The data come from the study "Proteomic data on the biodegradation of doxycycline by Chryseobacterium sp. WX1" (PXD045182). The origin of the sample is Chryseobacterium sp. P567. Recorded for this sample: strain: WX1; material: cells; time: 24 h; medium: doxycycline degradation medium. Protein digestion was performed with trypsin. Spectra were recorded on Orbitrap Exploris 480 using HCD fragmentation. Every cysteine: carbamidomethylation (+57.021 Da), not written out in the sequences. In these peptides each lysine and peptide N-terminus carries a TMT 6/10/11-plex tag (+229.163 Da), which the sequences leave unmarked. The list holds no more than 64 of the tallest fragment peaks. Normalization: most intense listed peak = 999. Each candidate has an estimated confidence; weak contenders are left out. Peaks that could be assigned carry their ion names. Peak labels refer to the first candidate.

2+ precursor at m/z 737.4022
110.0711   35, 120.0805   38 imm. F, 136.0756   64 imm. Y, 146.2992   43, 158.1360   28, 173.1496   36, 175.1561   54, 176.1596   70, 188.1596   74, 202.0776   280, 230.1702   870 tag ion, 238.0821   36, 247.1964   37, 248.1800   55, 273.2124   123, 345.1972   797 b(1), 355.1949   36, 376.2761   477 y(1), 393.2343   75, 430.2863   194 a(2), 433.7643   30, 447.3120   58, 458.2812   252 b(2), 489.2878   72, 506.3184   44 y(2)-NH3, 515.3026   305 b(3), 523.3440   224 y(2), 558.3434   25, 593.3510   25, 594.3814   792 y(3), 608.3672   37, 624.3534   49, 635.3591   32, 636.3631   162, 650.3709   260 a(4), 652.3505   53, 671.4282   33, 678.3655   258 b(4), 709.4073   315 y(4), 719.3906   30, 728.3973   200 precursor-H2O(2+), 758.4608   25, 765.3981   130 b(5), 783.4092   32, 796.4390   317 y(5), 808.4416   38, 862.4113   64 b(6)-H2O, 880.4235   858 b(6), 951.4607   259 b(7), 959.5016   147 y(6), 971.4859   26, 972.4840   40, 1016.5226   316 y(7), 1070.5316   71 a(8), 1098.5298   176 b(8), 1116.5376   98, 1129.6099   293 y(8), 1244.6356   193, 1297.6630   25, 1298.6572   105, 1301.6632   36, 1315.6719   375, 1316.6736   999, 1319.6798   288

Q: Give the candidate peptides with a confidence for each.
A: DLGYSN[+0.9840]AFK [99%]

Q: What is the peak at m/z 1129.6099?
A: At m/z 1129.6099 the ion is y(8), which denotes the last 8 residues (LGYSNAFK), charge 1+.

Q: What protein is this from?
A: DNA-directed RNA polymerase subunit beta' (rpoC, A0A1Z3W9B4, Chryseobacterium indologenes), residues 638 to 646; it is shared, with other genes numbering 1.

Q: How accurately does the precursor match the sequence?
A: The m/z calculates to 737.4031, so the error is -1.2 ppm.

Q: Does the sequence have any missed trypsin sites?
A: None.